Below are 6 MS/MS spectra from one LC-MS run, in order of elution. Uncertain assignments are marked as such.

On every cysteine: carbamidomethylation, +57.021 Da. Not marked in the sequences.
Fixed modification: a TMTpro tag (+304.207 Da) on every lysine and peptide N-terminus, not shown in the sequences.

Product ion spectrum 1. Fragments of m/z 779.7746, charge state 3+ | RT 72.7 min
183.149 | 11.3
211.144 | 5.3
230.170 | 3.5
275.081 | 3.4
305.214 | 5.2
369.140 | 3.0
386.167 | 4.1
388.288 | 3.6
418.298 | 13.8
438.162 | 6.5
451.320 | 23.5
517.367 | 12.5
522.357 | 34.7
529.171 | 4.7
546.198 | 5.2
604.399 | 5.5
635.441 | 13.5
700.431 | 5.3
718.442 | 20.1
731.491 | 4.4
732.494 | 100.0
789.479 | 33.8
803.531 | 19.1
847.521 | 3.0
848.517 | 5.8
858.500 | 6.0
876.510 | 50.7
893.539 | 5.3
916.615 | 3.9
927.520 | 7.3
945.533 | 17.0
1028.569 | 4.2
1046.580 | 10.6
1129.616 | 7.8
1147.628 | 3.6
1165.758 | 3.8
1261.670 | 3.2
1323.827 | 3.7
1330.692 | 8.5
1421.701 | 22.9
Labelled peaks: y4 732.49; b6 876.51; y2 522.36; b5 789.48; y1 451.32; b11 1421.70; b4 718.44; y5 803.53; b7 945.53; b1 418.30; y3 635.44; b2 517.37; int. PL-CO 183.15; b8 1046.58; b9-H2O 1129.62; b7-H2O 927.52; b6-H2O 858.50; a6 848.52; b3 604.40; b4-H2O 700.43; int. PL 211.14; cleaved tag 305.21; b8-H2O 1028.57; int. S(-h2o)TTN 386.17; y6 916.62; b9 1147.63; int. NC 275.08; b10 1261.67
Likeliest peptide: IVSNASS(-h2o)TTNCLAPLAK
Chance of being right: 75%
Also possible: IVSNAS(-h2o)STTNCLAPLAK - 10%
Same sequence; the site is what is uncertain.

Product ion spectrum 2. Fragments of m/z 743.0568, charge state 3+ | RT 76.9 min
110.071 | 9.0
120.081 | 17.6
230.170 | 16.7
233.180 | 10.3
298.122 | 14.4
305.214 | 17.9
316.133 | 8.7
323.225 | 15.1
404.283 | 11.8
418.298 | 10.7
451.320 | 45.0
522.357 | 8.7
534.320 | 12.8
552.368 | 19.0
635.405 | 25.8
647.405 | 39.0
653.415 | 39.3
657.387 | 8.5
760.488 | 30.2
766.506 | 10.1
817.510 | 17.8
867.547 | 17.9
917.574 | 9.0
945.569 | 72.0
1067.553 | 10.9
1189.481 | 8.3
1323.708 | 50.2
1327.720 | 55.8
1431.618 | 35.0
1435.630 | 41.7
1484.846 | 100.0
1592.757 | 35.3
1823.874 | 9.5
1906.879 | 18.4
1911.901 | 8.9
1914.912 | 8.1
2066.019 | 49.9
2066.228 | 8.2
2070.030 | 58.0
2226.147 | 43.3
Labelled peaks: none made
Likeliest peptide: no peptide assigned

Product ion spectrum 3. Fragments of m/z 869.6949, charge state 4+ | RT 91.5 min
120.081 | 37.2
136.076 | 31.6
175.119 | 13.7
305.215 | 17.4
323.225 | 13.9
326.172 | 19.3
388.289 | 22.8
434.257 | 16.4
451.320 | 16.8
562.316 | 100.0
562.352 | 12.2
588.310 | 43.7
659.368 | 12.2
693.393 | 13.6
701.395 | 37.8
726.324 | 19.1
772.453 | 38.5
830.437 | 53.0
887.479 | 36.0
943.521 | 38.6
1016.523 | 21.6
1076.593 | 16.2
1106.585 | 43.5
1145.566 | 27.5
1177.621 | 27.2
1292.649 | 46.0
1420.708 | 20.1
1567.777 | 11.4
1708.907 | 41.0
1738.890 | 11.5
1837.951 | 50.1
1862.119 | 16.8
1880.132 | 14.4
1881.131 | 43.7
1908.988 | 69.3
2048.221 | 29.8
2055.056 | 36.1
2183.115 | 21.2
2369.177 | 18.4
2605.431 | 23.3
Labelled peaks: b2 562.32; b11 1908.99; y8 830.44; b10 1837.95; y12 1292.65; y6 588.31; y10 1106.59; b9 1708.91; y9 943.52; b4 772.45; y7 701.40; immonium F 120.08; b5 887.48; immonium Y 136.08; b7 1145.57; y11 1177.62; b6 1016.52; y17-NH3 2183.12; y13 1420.71; int. PLD 326.17; cleaved tag 305.22; b1 434.26; y1 175.12; int. EMK 693.39; b3 659.37; int. KE 562.35; y14 1567.78
Likeliest peptide: EQPLDEEMKEAFQN(deam)AYLELGGLGER
Chance of being right: 98%
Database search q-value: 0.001

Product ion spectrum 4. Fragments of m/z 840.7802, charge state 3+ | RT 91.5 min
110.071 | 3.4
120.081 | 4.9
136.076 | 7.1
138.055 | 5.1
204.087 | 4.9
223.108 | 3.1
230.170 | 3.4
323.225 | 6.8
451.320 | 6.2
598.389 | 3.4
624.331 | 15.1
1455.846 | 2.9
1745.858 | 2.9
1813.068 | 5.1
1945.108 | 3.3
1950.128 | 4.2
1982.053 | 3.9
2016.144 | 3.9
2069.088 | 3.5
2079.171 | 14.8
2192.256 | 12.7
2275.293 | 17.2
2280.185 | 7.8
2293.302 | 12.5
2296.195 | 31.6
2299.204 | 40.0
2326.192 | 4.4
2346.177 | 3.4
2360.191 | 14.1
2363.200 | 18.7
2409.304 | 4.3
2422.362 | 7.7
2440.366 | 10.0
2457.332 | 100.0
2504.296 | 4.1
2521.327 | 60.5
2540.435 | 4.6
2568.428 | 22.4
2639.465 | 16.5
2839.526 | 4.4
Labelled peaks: y1 451.32; immonium F 120.08; y15 1982.05; y16 2069.09; y2 598.39; b14-CH4SO 1745.86
Likeliest peptide: M(ox)SSTFIGNSTAIQELFK plus a sodium ion in place of a proton (+21.982 Da), site not determined
Chance of being right: 40%

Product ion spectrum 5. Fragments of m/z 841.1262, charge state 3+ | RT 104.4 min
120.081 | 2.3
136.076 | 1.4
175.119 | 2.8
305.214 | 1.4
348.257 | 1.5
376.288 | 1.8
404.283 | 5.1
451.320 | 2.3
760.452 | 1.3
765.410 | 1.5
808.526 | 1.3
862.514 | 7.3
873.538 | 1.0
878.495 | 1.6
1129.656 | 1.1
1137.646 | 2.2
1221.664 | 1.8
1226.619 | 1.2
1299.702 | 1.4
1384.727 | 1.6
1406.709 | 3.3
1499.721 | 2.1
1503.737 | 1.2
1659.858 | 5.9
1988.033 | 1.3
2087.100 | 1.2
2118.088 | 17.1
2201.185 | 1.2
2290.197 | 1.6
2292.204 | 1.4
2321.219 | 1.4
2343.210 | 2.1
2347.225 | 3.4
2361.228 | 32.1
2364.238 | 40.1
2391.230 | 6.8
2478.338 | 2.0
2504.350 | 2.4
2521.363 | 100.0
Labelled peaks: prec 2521.36; y18 2118.09; y7 862.51; b12 1659.86; b1 404.28; y1 175.12; immonium F 120.08; b8 1137.65; y10 1221.66; a1 376.29; y11 1384.73; immonium Y 136.08; cleaved tag 305.21; b5 760.45; b15 1988.03; b16 2087.10; b6 873.54
Likeliest peptide: VPTTGIIEYPFDLQSVIFR plus a sodium ion in place of a proton (+21.982 Da), site not determined
Chance of being right: 90%

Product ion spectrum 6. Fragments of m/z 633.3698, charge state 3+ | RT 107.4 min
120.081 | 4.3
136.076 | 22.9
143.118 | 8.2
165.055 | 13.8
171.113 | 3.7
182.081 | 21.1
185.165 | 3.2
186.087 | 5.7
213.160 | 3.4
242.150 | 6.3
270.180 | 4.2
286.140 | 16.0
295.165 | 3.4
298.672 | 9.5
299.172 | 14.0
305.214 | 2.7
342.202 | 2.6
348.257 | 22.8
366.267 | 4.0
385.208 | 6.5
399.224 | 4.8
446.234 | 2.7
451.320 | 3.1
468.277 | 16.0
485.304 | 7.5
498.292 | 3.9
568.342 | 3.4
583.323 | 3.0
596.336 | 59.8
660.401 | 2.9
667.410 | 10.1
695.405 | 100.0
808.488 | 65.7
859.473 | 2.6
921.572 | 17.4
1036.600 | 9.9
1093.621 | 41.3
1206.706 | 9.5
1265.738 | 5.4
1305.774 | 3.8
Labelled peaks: b3 695.41; b4 808.49; b2 596.34; b7 1093.62; immonium Y 136.08; y1 182.08; b5 921.57; b1 468.28; int. LDG 286.14; int. LQG 299.17; a3 667.41; b6 1036.60; b8 1206.71; int. GL-CO 143.12; int. DGLV 385.21; int. LQ 242.15; int. QG 186.09; int. LLDG 399.22; int. GLV 270.18; b9 1305.77; int. GL 171.11; y2 295.17; int. VL 213.16; a2 568.34; int. VL-CO 185.17; cleaved tag 305.21; int. LLD 342.20
Likeliest peptide: YQVLLDGLVLQGLY
Chance of being right: 99%
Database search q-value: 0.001

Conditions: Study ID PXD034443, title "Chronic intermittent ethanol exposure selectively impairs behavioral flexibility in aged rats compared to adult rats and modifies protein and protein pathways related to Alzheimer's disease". Biological source: Rattus norvegicus. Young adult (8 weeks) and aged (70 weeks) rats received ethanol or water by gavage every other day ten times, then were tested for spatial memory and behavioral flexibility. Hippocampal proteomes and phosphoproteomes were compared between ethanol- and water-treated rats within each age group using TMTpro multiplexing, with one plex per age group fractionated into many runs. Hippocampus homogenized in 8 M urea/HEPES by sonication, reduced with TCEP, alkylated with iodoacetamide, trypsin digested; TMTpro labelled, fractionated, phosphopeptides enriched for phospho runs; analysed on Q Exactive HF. The sample: material: hippocampus; time: aged (70 weeks old at start); tmt mix: ethanol gavage and water gavage rats; fraction: 15. Protein digestion was performed with trypsin. The spectra were recorded on Q Exactive HF.